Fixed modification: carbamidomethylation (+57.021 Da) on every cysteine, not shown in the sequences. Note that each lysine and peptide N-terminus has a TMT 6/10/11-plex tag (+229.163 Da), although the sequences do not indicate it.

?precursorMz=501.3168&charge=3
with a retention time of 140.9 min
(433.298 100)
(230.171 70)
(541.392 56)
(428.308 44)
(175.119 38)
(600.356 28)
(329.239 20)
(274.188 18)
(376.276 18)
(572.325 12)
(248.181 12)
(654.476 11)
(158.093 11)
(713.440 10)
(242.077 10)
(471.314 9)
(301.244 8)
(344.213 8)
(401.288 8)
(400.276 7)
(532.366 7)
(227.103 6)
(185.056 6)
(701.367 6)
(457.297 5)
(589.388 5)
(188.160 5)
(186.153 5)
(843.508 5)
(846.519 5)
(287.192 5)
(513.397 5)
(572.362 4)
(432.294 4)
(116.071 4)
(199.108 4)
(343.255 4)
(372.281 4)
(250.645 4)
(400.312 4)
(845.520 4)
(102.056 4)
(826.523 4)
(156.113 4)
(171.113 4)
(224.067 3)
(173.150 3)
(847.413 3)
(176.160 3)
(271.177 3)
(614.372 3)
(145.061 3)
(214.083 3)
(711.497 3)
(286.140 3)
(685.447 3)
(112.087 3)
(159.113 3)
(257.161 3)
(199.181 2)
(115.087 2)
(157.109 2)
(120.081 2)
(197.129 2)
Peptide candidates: {"VVIIGDSGVGK": 0.98}
Molecular formula: C62[13C]8H122N14[15N]2O19; Calculated mass: 1500.9281 Da; Matched intensity: 55%; Backbone bonds with an ion: 10 of 10; Neutral mass: 1500.929 Da
Annotation:
- internal SG, 145.06
- internal IG, 171.11
- cleaved tag, 230.17
- internal IGD, 286.14
- a1, 301.24
- b1, 329.24
- y1, 376.28
- a2, 400.31
- b2, 428.31
- y2, 433.30
- a3, 513.40
- y3, 532.37
- b3, 541.39
- y4-NH3, 572.36
- y4, 589.39
- b4, 654.48
- b5, 711.50
- b6, 826.52

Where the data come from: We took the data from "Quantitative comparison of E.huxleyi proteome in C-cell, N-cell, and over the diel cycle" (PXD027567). In terms of species, the sample is from Emiliania huxleyi. The sample was digested using trypsin. The measurements used Q Exactive HF as the mass spectrometer and HCD for fragmentation.